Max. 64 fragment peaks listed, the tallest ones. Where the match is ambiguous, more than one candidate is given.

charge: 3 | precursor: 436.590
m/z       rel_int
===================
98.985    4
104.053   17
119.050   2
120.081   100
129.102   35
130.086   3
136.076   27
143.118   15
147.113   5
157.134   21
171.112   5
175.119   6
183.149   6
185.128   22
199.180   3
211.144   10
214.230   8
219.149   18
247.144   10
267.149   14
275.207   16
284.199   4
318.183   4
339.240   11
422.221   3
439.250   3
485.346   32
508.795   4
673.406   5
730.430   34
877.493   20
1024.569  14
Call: IAVFFGGMPIKK
Confidence in the match: secure, 99%
Chemical formula: C64H102N14O13S
Monoisotopic mass: 1306.7472 Da
Explained intensity: 85%
From protein: RNA helicase (DPMN_152144, A0A9D4J747)
Location: 192-203
Species: Dreissena polymorpha
Measured neutral mass: 1306.748 Da
Residues whose order the peaks leave open: I1-A2, G7-M8, P9-I10
What each peak is: {"imm. M": 104.05, "imm. F": 120.08, "y1-H2O": 129.10, "y1-NH3": 130.09, "int AV-CO": 143.12, "y1": 147.11, "a2": 157.13, "int AV": 171.11, "int PI-CO": 183.15, "b2": 185.13, "int PI": 211.14, "int VF-CO": 219.15, "int VF": 247.14, "y2": 275.21, "b3": 284.20, "int AVF": 318.18, "int PIK": 339.24, "y8(2+)": 439.25, "y4": 485.35, "y6": 673.41, "y7": 730.43, "y8": 877.49, "y9": 1024.57}

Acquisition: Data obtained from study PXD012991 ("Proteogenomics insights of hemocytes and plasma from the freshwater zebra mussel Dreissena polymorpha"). The specimen is from Dreissena polymorpha. The digesting enzyme was trypsin. Measurements were performed with Q Exactive as the instrument.